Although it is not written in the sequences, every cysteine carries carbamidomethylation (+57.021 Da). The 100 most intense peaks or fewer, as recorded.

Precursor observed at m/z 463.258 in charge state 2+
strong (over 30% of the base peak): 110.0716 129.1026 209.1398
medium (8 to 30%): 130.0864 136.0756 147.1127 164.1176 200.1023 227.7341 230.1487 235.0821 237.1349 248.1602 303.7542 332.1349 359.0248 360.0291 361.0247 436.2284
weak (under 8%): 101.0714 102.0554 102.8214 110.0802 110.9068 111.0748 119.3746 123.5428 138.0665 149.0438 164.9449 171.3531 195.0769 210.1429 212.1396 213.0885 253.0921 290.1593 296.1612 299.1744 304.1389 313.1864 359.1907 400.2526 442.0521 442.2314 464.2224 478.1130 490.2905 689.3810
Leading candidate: HVAQLETK [confident, 98%]
Elemental formula: C40H68N12O13 | Theoretical neutral mass: 924.5029 Da | Share of listed intensity explained: 64% | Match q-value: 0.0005 | Neutral mass: 924.501 Da
Fragment annotation:
* 147.1127 = y(1)
* 248.1602 = y(2)
* 490.2905 = y(4)
* 689.3810 = y(6)
* 237.1349 = b(2)
* 436.2284 = b(4)
* 129.1026 = y(1)-H2O
* 130.0864 = y(1)-NH3
* 230.1487 = y(2)-H2O
* 359.1907 = y(3)-H2O
* 290.1593 = b(3)-H2O
* 209.1398 = a(2)
* 200.1023 = internal-AQ
* 313.1864 = internal-AQL
* 442.2314 = internal-AQLE
* 101.0714 = imm(Q)
* 102.0554 = imm(E)
* 110.0716 = imm(H)
* 111.0748 = imm(H) isotope
* 210.1429 = a(2) isotope

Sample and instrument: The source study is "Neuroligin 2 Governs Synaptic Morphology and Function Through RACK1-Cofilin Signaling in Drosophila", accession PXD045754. organism=Drosophila melanogaster. Digested with trypsin. Measured on Q Exactive (HCD).